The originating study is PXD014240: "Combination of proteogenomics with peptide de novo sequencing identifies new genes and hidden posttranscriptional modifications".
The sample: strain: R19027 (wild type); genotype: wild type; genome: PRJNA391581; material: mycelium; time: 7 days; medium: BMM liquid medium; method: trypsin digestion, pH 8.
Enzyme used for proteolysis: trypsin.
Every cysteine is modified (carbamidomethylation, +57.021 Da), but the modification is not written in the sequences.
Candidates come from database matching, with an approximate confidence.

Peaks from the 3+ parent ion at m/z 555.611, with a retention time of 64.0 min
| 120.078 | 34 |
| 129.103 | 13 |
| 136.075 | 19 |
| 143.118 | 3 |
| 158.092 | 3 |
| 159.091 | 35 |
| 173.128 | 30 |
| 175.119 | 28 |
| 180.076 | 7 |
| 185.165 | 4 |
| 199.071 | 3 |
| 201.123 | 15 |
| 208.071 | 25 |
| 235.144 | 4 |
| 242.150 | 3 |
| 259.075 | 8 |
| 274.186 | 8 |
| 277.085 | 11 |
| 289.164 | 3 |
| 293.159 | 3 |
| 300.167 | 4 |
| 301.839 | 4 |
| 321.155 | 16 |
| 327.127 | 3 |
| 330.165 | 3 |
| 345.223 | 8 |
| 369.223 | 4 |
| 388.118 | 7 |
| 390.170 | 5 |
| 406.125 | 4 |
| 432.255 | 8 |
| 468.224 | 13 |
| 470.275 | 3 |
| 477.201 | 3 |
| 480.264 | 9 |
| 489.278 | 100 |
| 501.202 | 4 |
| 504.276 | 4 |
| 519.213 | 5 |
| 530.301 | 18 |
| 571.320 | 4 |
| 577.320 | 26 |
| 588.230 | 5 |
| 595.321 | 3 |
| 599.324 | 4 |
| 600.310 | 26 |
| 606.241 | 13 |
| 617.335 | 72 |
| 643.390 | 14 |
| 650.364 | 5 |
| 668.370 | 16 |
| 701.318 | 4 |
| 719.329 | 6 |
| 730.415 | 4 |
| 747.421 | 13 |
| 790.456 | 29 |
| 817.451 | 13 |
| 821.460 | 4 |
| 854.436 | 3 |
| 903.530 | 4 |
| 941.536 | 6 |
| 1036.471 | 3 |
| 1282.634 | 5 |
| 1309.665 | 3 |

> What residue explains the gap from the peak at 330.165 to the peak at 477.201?
Taking the difference yields 147.036, in agreement with methionine (M) with oxidation, residue mass 147.035.

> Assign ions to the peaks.
175.119  y1+
274.186  y2+
345.223  y3+
432.255  y4+
489.278  y5+
617.335  y6+
730.415  y7+
817.451  y8+
201.123  b2+
330.165  b3+
477.201  b4+
606.241  b5+
719.329  b6+
158.092  y1-NH3+
599.324  y6-H2O+
600.310  y6-NH3+
300.167  y6-H2O++
588.230  b5-H2O+
701.318  b6-H2O+
173.128  a2+
242.150  LQ internal
259.075  EM[+15.9949]-H2O internal
277.085  EM[+15.9949] internal
388.118  EM[+15.9949]E-H2O internal
390.170  LEM[+15.9949] internal
406.125  EM[+15.9949]E internal
519.213  LEM[+15.9949]E internal

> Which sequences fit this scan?
SLEM[+15.9949]ELESLQGSAVR - 0.99